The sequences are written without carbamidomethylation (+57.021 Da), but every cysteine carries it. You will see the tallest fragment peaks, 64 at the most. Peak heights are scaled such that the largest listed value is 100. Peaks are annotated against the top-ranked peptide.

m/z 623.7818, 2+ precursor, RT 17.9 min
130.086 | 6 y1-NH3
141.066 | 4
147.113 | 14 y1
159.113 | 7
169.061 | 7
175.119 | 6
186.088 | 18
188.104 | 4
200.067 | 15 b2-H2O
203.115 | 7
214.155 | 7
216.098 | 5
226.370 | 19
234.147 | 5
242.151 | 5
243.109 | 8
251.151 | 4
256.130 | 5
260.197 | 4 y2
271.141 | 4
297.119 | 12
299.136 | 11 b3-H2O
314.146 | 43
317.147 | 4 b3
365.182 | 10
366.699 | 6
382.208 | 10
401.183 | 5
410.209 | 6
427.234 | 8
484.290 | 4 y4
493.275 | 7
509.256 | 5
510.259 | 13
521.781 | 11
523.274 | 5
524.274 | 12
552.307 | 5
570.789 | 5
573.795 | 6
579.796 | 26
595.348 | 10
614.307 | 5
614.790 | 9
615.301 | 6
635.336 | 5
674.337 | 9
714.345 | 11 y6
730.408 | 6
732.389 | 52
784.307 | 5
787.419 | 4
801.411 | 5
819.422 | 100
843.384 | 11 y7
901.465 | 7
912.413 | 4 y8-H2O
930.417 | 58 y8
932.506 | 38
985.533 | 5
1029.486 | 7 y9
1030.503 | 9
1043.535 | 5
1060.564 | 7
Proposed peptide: [Carbamyl]-SSVSEDDSHLK
Confidence in the match: 85%
Also possible: anything else (15%)
PTMs: carbamylation on the N-terminus; Monoisotopic mass: 1245.5473 Da; Precursor error: +1.4 ppm; Cleavages seen: 7 of 10; Source protein: Unconventional myosin-Vc (MYO5C, Q9NQX4); Location: 346-356; Precursor neutral mass: 1245.549 Da; Order not fixed by the main ion series: S1-S2, S8-H9

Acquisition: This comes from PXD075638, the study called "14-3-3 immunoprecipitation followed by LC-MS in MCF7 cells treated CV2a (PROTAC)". Taxon: Homo sapiens. Recorded for this sample: strain: MCF7; material: cells; extract: pan-14-3-3 immunoprecipitation. Digested with trypsin. Tandem mass spectra were obtained on Orbitrap Exploris 480 by means of HCD fragmentation.